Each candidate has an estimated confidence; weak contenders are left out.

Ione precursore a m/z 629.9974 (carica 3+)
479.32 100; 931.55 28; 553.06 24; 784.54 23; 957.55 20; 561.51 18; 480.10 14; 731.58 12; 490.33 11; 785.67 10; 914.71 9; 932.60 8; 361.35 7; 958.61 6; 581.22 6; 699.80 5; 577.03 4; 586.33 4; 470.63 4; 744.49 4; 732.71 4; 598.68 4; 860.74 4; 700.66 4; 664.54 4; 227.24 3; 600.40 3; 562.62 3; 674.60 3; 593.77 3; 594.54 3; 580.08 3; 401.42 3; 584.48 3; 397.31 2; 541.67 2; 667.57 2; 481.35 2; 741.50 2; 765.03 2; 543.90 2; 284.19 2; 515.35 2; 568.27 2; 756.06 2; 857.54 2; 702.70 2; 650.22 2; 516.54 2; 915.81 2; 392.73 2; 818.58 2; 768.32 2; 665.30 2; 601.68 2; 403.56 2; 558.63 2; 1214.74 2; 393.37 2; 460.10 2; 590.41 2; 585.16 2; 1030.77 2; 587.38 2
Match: K(+43.01)EIALWFPEGIAEWR
ID confidence: 55%
Not ruled out: (+43.01)-KEIALWFPEGIAEWR (35%)
Positional isomers that this scan does not fully resolve.
Matched peaks for the leading candidate:
m/z 284.19: b2-NH3+
m/z 361.35: y2+
m/z 397.31: b3-NH3+
m/z 479.32: y8++
m/z 490.33: y3+
m/z 553.06: y9++
m/z 561.51: y4+
m/z 562.62: y4+ isotope
m/z 598.68: b5+
m/z 664.54: b11++
m/z 674.60: y5+
m/z 702.70: y11++
m/z 731.58: y6+
m/z 732.71: y6+ isotope
m/z 784.54: b6+
m/z 785.67: b6+ isotope
m/z 857.54: b14++
m/z 860.74: y7+
m/z 914.71: b7-NH3+
m/z 915.81: b7-NH3+ isotope
m/z 931.55: b7+
m/z 932.60: b7+ isotope
m/z 957.55: y8+
m/z 958.61: y8+ isotope
m/z 1214.74: b10+

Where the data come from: Species in the dataset: Triticum aestivum and [Pennisetum] glaucum subsp. monodii. SDS/phenol protein extraction, SDS-PAGE pre-fractionation, in-gel trypsin digestion; 1 µg peptides on EASY-Spray C18 50 cm column, 90 min gradient, nESI-MS/MS on LTQ Orbitrap Elite, top-20 CID data-dependent acquisition; NSAF label-free quantification. Sample conditions: extract: total protein, SDS-PAGE pre-fractionated, in-gel tryptic digest. The proteins underwent trypsin digestion. Precursors were fragmented using CID; instrument: LTQ Orbitrap Elite. Low-resolution MS/MS; allow 0.5 m/z on fragment masses.